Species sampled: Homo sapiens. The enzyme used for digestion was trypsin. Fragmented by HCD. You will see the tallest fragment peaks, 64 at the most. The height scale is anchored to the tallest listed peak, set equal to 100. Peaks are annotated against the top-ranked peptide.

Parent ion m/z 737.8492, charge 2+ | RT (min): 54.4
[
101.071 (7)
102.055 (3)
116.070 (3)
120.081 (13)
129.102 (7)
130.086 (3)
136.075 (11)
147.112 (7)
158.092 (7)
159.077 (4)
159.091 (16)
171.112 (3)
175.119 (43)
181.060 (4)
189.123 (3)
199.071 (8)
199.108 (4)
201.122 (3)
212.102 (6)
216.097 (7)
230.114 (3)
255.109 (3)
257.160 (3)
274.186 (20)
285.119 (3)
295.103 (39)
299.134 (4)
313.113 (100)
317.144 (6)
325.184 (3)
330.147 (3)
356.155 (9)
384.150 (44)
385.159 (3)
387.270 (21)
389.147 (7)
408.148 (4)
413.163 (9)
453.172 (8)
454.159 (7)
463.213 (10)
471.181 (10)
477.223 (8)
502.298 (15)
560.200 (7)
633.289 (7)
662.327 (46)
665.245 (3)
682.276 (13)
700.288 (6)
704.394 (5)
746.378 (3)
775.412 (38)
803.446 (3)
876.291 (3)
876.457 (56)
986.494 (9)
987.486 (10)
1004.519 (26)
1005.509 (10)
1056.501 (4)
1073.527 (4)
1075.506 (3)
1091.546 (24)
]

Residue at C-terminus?
R = arginine.

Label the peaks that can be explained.
175.12 y1, 274.19 y2, 387.27 y3, 502.30 y4, 662.33 y5, 775.41 y6, 876.46 y7, 1004.52 y8, 1091.55 y9, 199.07 b2, 313.11 b3, 384.15 b4, 471.18 b5, 700.29 b7, 158.09 y1-NH3, 257.16 y2-NH3, 987.49 y8-NH3, 1073.53 y9-H2O, 181.06 b2-H2O, 295.10 b3-H2O, 453.17 b5-H2O, 454.16 b5-NH3, 682.28 b7-H2O, 285.12 a3, 356.16 a4, 159.08 int. AS, 212.10 int. QT-H2O, 216.10 int. SQ, 230.11 int. QT, 299.13 int. SQT-H2O, 317.14 int. SQT, 389.15 int. LC(cam)D, 101.07 Imm-Q

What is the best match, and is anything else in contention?
(pyro)-QSNASQTLC(cam)DIVR (near certain)

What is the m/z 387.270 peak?
That peak, m/z 387.270, is y3: the last 3 residues (IVR), charge 1+.

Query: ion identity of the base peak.
The peak at m/z 313.113 is the ion b3, which here means the first 3 residues (QSN), charge 1+.

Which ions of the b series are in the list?
b2, b3, b4, b5 and b7.

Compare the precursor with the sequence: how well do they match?
A theoretical m/z of 737.8514 puts the error at -2.9 ppm.